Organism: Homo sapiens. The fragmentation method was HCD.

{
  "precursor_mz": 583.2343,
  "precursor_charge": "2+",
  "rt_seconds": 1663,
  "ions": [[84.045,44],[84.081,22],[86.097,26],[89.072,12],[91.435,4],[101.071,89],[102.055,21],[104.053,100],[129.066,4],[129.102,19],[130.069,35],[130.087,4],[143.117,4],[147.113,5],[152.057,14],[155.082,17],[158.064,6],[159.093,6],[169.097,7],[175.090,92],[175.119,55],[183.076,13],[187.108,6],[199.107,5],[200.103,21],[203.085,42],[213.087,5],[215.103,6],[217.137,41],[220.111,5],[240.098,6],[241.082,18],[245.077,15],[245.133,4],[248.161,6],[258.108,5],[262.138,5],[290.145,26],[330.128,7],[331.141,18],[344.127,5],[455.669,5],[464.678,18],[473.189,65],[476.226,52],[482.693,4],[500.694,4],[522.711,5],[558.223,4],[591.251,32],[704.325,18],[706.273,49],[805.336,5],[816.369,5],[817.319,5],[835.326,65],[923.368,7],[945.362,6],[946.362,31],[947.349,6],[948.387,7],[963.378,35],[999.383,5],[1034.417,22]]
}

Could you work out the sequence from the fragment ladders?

Precursor m/z 583.2343, charge 2+, neutral mass 1164.454 Da.

y series, C-terminal end first, starting from the mass of water plus a proton (19.018):
y1 175.119: +156.101 = R
y2 290.145: +115.026 = D
y3 476.226: +186.081 = W
y4 591.251: +115.025 = D
y5 706.273: +115.022 = D
y6 835.326: +129.053 = E
y7 963.378: +128.052 = Q
y8 1034.417: +71.039 = A
Remainder from the last y ion to MH+: 131.04 = M

b ions, from the N-terminus, starting at a proton (1.007):
b2 203.085: +202.078 = a gap, perhaps A + M, or D + S, or T + T
b3 331.141: +128.056 = Q

The spectrum is assigned to MAQEDDWDR, calculated mass 1164.451 Da.

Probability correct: 99%
Peak labels:
M immonium 104.053
a2 175.090
Q immonium 101.071
y7-H2O^2 473.189
y6 835.326
y1 175.119
y3 476.226
y5 706.273
E-H2O immonium 84.045
b2 203.085
y7 963.378
y4 591.251
y2 290.145
y8 1034.417
E immonium 102.055
int(AQ) 200.103
b3 331.141
int(ED) 245.077
W immonium 159.093
y7-H2O 945.362
int(QE-H2O) 240.098
int(QE) 258.108